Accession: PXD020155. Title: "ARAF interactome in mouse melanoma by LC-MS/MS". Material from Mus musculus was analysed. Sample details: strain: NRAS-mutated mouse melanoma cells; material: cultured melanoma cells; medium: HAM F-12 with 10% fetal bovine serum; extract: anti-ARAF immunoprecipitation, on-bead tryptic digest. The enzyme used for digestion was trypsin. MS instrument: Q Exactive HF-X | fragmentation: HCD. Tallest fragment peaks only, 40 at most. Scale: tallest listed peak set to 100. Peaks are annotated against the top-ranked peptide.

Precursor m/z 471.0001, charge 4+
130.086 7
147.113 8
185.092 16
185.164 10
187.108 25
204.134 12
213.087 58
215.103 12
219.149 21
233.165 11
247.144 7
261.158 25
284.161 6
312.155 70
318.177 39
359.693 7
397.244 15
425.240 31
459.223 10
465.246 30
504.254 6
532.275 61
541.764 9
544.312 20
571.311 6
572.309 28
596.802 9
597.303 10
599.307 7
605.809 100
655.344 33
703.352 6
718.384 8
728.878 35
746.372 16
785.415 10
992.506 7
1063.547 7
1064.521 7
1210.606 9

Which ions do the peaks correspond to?
147.113 → y1 +K
204.134 → y2 +G
261.158 → y3 +G
318.177 → y4 +G
465.246 → y5 +F
703.352 → y7 +TH
1063.547 → y10 +GFR
532.275 → y10²⁺
1210.606 → y11 +F
605.809 → y11²⁺
655.344 → y12²⁺ +V
728.878 → y13²⁺ +F
785.415 → y14²⁺ +I
213.087 → b2 +PD
312.155 → b3 +V
425.240 → b4 +I
572.309 → b5 +F
130.086 → y1-NH3
187.108 → y2-NH3
596.802 → y11-H2O²⁺
185.092 → a2
284.161 → a3
397.244 → a4
544.312 → a5
215.103 → int DV
219.149 → int FV-CO
247.144 → int FV
597.303 → y11-H2O²⁺ M+1

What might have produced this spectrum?
PDVIFVFGFRTHFGGGK, very strong, 99%